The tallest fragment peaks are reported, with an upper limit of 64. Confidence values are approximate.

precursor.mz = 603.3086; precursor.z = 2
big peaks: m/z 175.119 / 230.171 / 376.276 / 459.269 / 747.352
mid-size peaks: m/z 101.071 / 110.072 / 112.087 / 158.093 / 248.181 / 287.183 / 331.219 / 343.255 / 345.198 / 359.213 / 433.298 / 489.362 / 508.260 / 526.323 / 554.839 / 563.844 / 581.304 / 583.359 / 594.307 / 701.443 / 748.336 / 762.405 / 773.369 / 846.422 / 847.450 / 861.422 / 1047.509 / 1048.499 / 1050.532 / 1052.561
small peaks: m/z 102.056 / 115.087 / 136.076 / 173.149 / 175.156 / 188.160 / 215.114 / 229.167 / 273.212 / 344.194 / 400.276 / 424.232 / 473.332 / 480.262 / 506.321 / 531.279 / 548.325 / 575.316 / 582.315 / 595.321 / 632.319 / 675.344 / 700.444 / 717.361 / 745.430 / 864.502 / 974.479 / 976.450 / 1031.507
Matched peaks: 175.119 [y1 +R], 459.269 [y4 +VQG], 675.344 [y6 +TD], 861.422 [y7 +W], 345.198 [b1 +[+229.1629]-D], 531.279 [b2 +W], 632.319 [b3 +T], 747.352 [b4 +D], 846.422 [b5 +V], 974.479 [b6 +Q], 1031.507 [b7 +G], 158.093 [y1-NH3], 215.114 [y2-NH3], 594.307 [precursor-H2O++], 101.071 [imm(Q)], 112.087 [imm(R-NH3)], 230.171 [tag ion]
First choice: [+229.1629]-DWTDVQGR
Match probability: 99%
Formula: C49[13C]4H81N14[15N]O17; Calculated monoisotopic mass: 1204.6039 Da; Precursor mass error: -1.1 ppm; Share of listed intensity explained: 38%; Protein: DNA repair protein XRCC4 (Xrcc4, A0A8I5Y5Z6); Residues: 173-180; Species: Rattus norvegicus

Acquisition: The sample under study is from Rattus norvegicus. Experimental condition: material: adenohypophysis; multiplexed conditions: negative control and GnRH (gonadorelin) treated. Enzymatic digestion was performed using trypsin. Setup: Q Exactive HF, HCD.